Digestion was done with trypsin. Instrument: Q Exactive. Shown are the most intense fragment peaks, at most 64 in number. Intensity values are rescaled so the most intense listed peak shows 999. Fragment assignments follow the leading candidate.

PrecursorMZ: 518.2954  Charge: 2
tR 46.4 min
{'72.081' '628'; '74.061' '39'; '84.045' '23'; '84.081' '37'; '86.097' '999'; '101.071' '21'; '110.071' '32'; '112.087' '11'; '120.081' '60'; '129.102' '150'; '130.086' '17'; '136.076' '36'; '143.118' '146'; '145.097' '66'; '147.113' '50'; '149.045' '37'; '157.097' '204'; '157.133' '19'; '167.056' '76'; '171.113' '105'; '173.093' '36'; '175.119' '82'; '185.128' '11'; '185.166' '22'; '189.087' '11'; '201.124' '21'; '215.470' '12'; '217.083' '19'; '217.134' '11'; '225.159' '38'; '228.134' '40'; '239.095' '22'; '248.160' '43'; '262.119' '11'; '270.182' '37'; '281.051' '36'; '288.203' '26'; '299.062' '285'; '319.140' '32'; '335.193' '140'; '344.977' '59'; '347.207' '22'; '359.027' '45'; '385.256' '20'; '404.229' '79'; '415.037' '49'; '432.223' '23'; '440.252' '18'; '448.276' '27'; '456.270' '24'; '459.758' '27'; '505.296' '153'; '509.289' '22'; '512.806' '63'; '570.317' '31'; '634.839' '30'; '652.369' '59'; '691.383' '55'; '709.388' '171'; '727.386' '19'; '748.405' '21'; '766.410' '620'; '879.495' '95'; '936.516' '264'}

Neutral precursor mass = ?
Subtract 1.00728 from the m/z and multiply the result by 2: 1034.576 Da.

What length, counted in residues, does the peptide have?
The peptide has 11 residues.

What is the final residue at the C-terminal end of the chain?
K, lysine.

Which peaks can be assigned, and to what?
72.081,imm V
74.061,imm T
84.081,imm K-17
86.097,imm L/I
120.081,imm F
129.102,a2
130.086,y1-17
143.118,GL-28 internal
147.113,y1
157.097,b2
171.113,GL internal
189.087,ST internal
201.124,LS internal
228.134,GLG internal
248.160,y2
262.119,GGF internal
270.182,b3
319.140,GGFG internal
335.193,y3
440.252,y9^2
448.276,y4
459.758,y10-18^2
505.296,y5
509.289,precursor-18^2
652.369,y6
691.383,y7-18
709.388,y7
748.405,y8-18
766.410,y8
879.495,y9
936.516,y10

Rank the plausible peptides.
VGLGGFGLSTK 0.99

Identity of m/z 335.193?
The identity of the m/z 335.193 peak is y3: the last 3 residues (STK), charge 1+.